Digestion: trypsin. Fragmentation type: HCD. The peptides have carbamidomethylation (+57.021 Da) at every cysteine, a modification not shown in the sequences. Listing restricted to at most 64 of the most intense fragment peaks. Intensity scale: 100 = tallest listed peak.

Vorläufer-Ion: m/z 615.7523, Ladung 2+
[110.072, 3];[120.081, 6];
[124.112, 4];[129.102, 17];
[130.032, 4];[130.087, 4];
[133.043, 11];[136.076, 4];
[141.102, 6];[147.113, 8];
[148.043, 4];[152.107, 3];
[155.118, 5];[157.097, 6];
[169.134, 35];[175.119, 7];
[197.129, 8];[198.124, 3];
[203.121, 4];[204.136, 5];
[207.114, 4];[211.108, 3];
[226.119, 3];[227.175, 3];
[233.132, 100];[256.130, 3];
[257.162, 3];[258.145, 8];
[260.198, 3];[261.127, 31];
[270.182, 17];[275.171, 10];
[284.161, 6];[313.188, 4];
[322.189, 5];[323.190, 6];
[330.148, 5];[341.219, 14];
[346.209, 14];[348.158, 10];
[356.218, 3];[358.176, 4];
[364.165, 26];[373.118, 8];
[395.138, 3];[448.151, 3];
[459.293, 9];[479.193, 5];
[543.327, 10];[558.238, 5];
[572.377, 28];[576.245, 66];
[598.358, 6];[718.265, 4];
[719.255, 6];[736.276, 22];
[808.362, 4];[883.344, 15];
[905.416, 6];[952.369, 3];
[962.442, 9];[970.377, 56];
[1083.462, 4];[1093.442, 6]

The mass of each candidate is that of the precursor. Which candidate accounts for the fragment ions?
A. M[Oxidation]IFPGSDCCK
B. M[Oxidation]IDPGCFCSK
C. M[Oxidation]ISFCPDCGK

Answer C: M[Oxidation]ISFCPDCGK.

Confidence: firm
Assignments: imm F (120.081), y1-H2O (129.102), y1-NH3 (130.087), imm C(cam) (133.043), y1 (147.113), b2-CH4SO (197.129), y2 (204.136), a2 (233.132), b2 (261.127), b3-CH4SO (284.161), b3-H2O (330.148), b3 (348.158), y3 (364.165), internal CPD (373.118), internal SFC (395.138), y4 (479.193), y5-H2O (558.238), y5 (576.245), y6-H2O (718.265), y6-NH3 (719.255), y6 (736.276), y7 (883.344), y8-H2O (952.369), y8 (970.377), y9 (1083.462)